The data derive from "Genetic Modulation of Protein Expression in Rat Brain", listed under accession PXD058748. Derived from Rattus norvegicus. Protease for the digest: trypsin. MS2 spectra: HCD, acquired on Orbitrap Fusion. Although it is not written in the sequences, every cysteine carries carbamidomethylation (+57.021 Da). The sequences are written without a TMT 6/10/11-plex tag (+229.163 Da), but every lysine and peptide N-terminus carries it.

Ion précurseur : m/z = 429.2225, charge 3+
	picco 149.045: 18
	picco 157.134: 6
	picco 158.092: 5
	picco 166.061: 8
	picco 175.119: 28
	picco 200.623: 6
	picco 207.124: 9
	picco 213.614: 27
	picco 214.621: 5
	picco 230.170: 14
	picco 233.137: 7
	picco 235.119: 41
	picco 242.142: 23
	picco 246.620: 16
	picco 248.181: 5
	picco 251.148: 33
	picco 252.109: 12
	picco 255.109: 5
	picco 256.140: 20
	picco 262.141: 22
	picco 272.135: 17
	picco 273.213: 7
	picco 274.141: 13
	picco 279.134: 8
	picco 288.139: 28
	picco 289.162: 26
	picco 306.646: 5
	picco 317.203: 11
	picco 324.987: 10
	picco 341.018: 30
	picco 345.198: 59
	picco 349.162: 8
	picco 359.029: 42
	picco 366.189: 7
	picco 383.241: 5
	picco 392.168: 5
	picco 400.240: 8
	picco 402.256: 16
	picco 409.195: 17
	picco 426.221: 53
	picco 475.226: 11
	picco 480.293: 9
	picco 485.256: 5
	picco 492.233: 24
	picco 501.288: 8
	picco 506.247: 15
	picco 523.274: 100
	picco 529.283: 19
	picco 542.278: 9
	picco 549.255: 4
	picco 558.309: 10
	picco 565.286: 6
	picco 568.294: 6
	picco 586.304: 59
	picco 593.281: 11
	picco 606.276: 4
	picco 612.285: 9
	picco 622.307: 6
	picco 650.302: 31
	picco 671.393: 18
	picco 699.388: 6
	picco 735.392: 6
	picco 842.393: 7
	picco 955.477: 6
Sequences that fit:
* DM(+15.99)TGLPHNR | 0.99
Formula: C50[13C]4H89N16[15N]O17S
Mass error: +0.7 ppm
Intensity explained: 58%
Bonds covered: 8 of 8
Order not shown by the fragments: none
Matched peaks: {"175.119": "y1 +R", "289.162": "y2 +N", "426.221": "y3 +H", "213.614": "y3²⁺", "523.274": "y4 +P", "262.141": "y4²⁺", "345.198": "b1 +D", "492.233": "b2 +M(+15.99)", "593.281": "b3 +T", "650.302": "b4 +G", "158.092": "y1-NH3", "272.135": "y2-NH3", "409.195": "y3-NH3", "506.247": "y4-NH3", "529.283": "b3-CH4SO", "586.304": "b4-CH4SO", "699.388": "b5-CH4SO", "317.203": "a1", "565.286": "a3", "622.307": "a4", "207.124": "internal PH-CO", "235.119": "internal PH", "252.109": "internal HN", "349.162": "internal PHN", "230.170": "intact tag"}